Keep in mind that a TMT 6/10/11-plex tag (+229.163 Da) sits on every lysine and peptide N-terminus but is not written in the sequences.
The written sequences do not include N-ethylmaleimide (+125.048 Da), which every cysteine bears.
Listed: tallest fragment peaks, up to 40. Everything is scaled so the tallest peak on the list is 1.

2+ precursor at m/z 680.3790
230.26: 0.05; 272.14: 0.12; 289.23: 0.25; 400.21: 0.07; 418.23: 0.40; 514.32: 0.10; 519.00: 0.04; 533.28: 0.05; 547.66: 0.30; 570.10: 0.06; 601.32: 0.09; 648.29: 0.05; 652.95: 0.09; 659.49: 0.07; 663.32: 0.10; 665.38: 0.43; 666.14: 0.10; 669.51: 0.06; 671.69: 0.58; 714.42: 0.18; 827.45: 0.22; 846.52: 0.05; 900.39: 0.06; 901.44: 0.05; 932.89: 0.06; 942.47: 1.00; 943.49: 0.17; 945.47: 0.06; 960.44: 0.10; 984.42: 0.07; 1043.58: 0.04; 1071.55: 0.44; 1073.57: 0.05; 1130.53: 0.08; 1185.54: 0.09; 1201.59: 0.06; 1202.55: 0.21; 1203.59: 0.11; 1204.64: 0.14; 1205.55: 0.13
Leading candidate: GLNSLLDENR
ID confidence: 99%
Modifications: only the fixed ones
Chemical formula: C54[13C]4H99N16[15N]O20
Precursor error: +5.7 ppm
Matched intensity: 62%
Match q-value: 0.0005
From protein: Cullin-4B (Cul4b, A2A432)
Protein positions: 517-526
Measured neutral mass: 1358.743 Da
Residues whose order the peaks leave open: none
Ion assignments:
y2-NH3: 272.14
y2: 289.23
y3: 418.23
b3: 514.32
y4: 533.28
b4: 601.32
p-H2O++: 671.69
b5: 714.42
b6: 827.45
y7: 846.52
b7: 942.47
b7 M+1: 943.49
y8: 960.44
a8: 1043.58
b8: 1071.55
y9: 1073.57
b9: 1185.54

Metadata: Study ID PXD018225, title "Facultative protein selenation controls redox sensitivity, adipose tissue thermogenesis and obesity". Taxonomy: Mus musculus. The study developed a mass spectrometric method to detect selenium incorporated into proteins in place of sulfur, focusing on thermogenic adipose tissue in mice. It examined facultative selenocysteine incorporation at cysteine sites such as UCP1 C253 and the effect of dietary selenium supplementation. The digesting enzyme was trypsin. Recorded with CID fragmentation (instrument: LTQ Orbitrap Velos). Low-resolution MS/MS; allow 0.5 m/z on fragment masses.